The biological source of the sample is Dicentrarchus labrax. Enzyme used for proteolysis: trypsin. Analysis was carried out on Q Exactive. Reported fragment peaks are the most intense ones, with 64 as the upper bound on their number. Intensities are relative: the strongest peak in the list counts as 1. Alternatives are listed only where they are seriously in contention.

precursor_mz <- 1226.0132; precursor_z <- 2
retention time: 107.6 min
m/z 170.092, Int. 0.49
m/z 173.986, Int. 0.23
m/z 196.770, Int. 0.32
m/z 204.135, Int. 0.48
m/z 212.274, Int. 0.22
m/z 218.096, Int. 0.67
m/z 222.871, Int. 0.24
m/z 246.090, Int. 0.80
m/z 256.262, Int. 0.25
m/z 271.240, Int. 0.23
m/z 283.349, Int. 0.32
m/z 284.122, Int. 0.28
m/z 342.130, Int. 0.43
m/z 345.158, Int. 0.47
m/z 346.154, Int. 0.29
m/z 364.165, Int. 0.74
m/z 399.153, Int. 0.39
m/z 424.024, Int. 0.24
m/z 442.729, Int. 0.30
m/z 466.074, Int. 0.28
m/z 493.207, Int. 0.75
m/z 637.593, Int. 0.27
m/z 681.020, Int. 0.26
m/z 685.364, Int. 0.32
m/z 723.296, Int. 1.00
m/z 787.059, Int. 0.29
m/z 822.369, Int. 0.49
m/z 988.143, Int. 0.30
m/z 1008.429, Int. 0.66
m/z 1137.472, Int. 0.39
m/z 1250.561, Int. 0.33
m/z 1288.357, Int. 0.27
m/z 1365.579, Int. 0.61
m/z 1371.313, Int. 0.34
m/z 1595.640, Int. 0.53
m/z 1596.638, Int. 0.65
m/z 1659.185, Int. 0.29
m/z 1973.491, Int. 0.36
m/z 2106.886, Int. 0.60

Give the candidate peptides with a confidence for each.
  NMVGPEDIDDDLEGEVTEEC[Carbamidomethyl]GK [99%]

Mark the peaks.
723.296 is y6; 246.090 is b2; 493.207 is y4; 364.165 is y3; 218.096 is a2; 1008.429 is y9; 1596.638 is y14 iso1; 1365.579 is y12; 2106.886 is y19; 1595.640 is y14; 822.369 is y7; 204.135 is y2; 345.158 is b3; 342.130 is internal PED; 399.153 is internal GPED; 1137.472 is y10; 1250.561 is y11; 346.154 is y3-H2O; 284.122 is internal GPE

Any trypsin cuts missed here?
Missed cleavages: none.